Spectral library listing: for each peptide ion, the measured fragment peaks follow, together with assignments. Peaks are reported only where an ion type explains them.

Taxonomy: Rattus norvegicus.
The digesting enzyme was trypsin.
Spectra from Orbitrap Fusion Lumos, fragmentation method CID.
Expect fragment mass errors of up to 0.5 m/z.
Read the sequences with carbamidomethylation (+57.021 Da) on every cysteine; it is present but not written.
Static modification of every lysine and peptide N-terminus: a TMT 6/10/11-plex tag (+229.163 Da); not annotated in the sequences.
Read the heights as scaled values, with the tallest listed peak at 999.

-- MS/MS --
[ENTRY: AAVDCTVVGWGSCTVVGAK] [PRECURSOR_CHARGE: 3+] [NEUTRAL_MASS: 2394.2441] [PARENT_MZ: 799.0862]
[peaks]
887.94 (999) [b15-H2O^2]; 946.61 (666) [b16^2]; 1010.49 (528) [b18^2]; 504.29 (514) [y3]; 1045.50 (347) [b8]; 603.30 (292) [y4]; 1288.70 (260) [b10]; 975.17 (253) [b17^2]; 376.24 (247) [y1]; 447.25 (194) [y2]
847.54 (168) [b14^2]; 702.43 (140) [y5]; 675.93 (139) [y11^2]; 717.05 (119) [b12^2]; 1046.34 (57) [b8 M+1]; 1050.54 (53) [y8]; 725.44 (48) [y12^2]; 448.14 (41) [y2 M+1]; 554.23 (38) [y9^2]; 1293.65 (35) [y10]
928.40 (34) [b7-H2O]
Assignment confidence: confident, 99%

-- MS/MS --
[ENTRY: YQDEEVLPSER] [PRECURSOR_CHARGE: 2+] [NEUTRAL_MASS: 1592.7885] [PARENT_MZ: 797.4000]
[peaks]
958.49 (999) [y8]; 636.35 (937) [b3]; 1106.57 (733) [b7]; 993.50 (438) [b6]; 894.39 (363) [b5]; 788.27 (294) [parent-H2O^2]; 488.27 (276) [y4]; 765.39 (242) [b4]; 700.39 (227) [y6]; 829.42 (169) [y7]
1073.57 (156) [y9]; 1419.70 (153) [b10]; 748.40 (151) [b4-NH3]; 1201.61 (141) [y10]; 471.25 (130) [y4-NH3]; 601.26 (117) [y5 or y10^2]; 393.27 (101) [b1]; 521.23 (78) [b2]; 940.48 (78) [y8-H2O]; 1184.55 (72) [y10-NH3]
959.48 (71) [y8 M+1]; 365.25 (50) [a1]; 737.48 (47) [a4]; 1107.44 (44) [b7 M+1]; 1183.55 (41) [y10-H2O]; 1401.76 (41) [b10-H2O]; 747.43 (38) [b4-H2O]; 637.36 (31) [b3 M+1]; 1056.53 (30) [y9-NH3]; 1055.53 (28) [y9-H2O]
489.28 (26) [y4 M+1]; 766.46 (26) [b4 M+1]; 1078.54 (26) [a7]; 1290.66 (24) [b9]; 994.37 (23) [b6 M+1]
Assignment confidence: confident, 99%